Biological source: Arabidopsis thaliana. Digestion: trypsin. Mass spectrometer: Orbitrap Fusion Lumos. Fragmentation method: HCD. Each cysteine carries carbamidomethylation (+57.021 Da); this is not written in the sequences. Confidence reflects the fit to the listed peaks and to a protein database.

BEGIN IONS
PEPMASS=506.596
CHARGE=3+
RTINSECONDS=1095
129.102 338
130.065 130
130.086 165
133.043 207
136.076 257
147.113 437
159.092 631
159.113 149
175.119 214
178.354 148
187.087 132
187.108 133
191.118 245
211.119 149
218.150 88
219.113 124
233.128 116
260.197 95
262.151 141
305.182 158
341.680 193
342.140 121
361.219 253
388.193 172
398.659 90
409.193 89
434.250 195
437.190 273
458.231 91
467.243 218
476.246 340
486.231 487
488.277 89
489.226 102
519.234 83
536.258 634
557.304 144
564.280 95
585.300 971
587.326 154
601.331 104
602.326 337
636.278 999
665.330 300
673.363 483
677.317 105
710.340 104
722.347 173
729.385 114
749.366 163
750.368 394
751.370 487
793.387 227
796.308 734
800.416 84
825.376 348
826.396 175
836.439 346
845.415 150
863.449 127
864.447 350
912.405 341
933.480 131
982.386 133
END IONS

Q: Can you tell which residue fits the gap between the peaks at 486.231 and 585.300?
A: gap=99.069; residue=valine (V); residue mass=99.068

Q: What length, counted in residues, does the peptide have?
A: It has 14 residues.

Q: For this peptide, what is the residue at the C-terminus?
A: Lysine, written K.

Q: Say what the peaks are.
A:
585.300,b5
486.231,b4
673.363,y7
147.113,y1
129.102,y1-H2O
602.326,y6
665.330,b6-NH3
136.076,imm Y
467.243,y9++
341.680,b6++
130.086,y1-NH3
845.415,b7
211.119,b2-NH3
159.113,y3++
557.304,a5
933.480,y9
260.197,y2

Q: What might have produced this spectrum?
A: AREEVPYANGNGLK
Certainty: 99%
Another precursor seems to contribute: GHNGAVWCCDVSR (3+), giving y1 175.119, y2 262.151, y3 361.219, b5 437.190, y4 476.246, b6 536.258, y5 636.278, y6 796.308, y7 982.386